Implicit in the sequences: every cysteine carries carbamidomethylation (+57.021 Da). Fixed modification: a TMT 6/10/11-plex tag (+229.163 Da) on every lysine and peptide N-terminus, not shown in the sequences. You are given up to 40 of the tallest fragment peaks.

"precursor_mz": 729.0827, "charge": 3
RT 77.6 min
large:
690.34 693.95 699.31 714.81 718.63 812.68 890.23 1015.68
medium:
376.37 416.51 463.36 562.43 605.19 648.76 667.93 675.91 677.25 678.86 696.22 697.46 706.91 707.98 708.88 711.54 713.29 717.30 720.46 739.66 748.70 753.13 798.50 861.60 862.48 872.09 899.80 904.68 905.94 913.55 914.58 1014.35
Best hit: EKDTFESTVQVSK (prob. 0.99)
Modifications: only the fixed ones
Formula: C88[13C]12H164N19[15N]3O31
Theoretical neutral mass: 2184.2246 Da
Matched intensity: 32%
Bond coverage: 8 of 12
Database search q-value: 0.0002
From protein: Phosphatidylinositol-3,5-bisphosphate 3-phosphatase MTMR14 (MTMR14, Q8NCE2)
Residues whose order the peaks leave open: E1-D3, T4-E6
Marked peaks: {"y4": 690.34, "b10++": 812.68, "b8++": 699.31, "b9++": 748.70, "b6++": 605.19, "y2": 463.36, "b3++": 416.51, "y3": 562.43, "b7++": 648.76, "y1": 376.37}

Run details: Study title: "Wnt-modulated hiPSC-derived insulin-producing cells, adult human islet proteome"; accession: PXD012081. organism=Homo sapiens. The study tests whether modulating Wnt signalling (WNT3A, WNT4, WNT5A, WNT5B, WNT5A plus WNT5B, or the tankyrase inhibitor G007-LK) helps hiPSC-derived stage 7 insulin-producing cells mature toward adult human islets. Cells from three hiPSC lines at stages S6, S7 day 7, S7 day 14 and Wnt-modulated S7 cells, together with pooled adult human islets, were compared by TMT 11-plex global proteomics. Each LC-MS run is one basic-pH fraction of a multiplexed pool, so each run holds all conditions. The sample: run type: fraction series; material: hiPSC-derived pancreatic endocrine cells and adult pancreatic islets (mixed in TMT pool); extract: basic pH reversed-phase peptide fraction. The proteins were cleaved with trypsin. Spectra from Orbitrap Fusion, fragmentation method CID. Fragment masses are of low resolution, good to about 0.5 m/z.